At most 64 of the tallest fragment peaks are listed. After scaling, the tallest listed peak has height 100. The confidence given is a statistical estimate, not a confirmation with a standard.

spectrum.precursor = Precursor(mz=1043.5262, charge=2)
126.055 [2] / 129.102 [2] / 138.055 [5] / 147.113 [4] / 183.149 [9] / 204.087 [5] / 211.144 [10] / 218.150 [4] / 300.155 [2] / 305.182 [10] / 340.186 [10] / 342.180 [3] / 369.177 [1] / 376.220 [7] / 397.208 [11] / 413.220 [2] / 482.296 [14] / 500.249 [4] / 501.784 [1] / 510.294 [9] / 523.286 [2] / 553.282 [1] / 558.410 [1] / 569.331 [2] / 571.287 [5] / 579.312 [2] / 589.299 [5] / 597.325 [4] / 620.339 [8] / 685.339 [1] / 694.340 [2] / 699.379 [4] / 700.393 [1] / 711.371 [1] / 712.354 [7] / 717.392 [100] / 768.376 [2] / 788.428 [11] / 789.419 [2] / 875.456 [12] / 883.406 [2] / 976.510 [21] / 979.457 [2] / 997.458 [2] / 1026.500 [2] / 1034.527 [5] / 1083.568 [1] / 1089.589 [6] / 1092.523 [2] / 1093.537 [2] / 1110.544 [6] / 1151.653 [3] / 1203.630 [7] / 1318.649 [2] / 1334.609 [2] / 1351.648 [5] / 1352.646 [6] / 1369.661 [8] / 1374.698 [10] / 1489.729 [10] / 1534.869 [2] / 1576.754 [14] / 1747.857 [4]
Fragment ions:
147.113 → y1 +K
218.150 → y2 +A
305.182 → y3 +S
376.220 → y4 +A
523.286 → y5 +F
620.339 → y6 +P
717.392 → y7 +P
788.428 → y8 +A
875.456 → y9 +S
976.510 → y10 +T
1089.589 → y11 +I
1203.630 → y12 +N
1374.698 → y14 +GN
1489.729 → y15 +N(+0.98)
1576.754 → y16 +S
211.144 → b2 +PL
340.186 → b3 +E
397.208 → b4 +G
510.294 → b5 +L
597.325 → b6 +S
712.354 → b7 +N(+0.98)
883.406 → b9 +GN
997.458 → b10 +N
1110.544 → b11 +I
1369.661 → b14 +TSA
129.102 → y1-H2O
699.379 → y7-H2O
579.312 → b6-H2O
694.340 → b7-H2O
1092.523 → b11-H2O
1351.648 → b14-H2O
183.149 → a2
482.296 → a5
569.331 → a6
1034.527 → precursor-H2O^2
300.155 → int(LEG)
342.180 → int(PPF)
413.220 → int(APPF)
500.249 → int(PPFAS)
571.287 → int(PPFASA)
1352.646 → b14-H2O iso1
Peptide: PLEGLSN(+0.98)GNNITSAPPFASAK
Reliability: high
Modified residues: deamidation on N7
Chemical formula: C91H144N24O32
Precursor mass error: -0.0 ppm
Bond coverage: 18 of 20
Order not fixed by the main ion series: P1-L2, G8-N9

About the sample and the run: Sample: Homo sapiens. Proteins were proteolysed with trypsin. The method of fragmentation was HCD.